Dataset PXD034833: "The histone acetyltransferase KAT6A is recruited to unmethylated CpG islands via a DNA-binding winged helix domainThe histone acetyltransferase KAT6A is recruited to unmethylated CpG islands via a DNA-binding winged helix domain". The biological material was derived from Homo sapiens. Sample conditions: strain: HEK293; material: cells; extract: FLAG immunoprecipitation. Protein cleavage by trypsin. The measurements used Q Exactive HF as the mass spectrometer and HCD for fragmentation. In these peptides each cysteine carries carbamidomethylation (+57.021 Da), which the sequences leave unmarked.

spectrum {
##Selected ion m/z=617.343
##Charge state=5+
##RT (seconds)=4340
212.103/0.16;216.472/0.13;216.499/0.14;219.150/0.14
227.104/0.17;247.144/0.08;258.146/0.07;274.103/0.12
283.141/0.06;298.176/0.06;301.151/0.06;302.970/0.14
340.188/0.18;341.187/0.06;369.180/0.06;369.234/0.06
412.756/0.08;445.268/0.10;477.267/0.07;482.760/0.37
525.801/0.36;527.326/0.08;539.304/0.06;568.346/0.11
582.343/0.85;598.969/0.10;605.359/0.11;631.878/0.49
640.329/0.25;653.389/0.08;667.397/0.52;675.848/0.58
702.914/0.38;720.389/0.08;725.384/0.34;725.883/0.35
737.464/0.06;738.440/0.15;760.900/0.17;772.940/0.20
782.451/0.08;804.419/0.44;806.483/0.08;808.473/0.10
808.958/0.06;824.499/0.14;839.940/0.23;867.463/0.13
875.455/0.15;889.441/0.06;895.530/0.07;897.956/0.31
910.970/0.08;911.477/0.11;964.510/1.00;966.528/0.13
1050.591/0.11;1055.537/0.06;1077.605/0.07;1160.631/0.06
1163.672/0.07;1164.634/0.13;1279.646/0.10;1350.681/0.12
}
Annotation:
477.267 y4
605.359 y5
720.389 y6
867.463 y7
964.510 y8
482.760 y8++
1077.605 y9
539.304 y9++
1164.634 y10
1279.646 y11
640.329 y11++
1350.681 y12
675.848 y12++
725.384 y13++
760.900 y14++
804.419 y15++
839.940 y16++
875.455 y17++
910.970 y18++
527.326 b4
737.464 b6
369.234 b6++
824.499 b7
412.756 b7++
1050.591 b9
525.801 b9++
1163.672 b10
582.343 b10++
631.878 b11++
667.397 b12++
445.268 b12+++
702.914 b13++
738.440 b14++
806.483 b7-H2O
772.940 b15-H2O++
808.473 b16-H2O++
808.958 b16-NH3++
227.104 int EP
258.146 int SAV
274.103 int ADS
298.176 int PLS
301.151 int AAAS
340.188 int IEP
725.883 y13++ M+1
911.477 y18++ M+1
Interpretation: KRIEPLSPELVAAASAVADSLPFDKQTTK (99%)
Mods: none
Chemical formula: C137H228N36O44
Intensity explained: 82%
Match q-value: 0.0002
Protein's organism: Homo sapiens
Residues the ladder does not order: K1-E4, P5-L6, P8-E9, Q26-K29